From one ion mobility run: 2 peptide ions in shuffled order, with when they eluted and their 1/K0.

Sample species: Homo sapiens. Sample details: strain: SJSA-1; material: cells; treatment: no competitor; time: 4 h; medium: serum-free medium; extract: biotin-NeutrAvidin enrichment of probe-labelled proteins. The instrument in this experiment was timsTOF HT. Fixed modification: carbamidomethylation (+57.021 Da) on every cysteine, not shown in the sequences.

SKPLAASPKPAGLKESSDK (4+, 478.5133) RT 4.4 min; 1/K0 = 0.866
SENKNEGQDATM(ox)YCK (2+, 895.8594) RT 2.9 min; 1/K0 = 1.074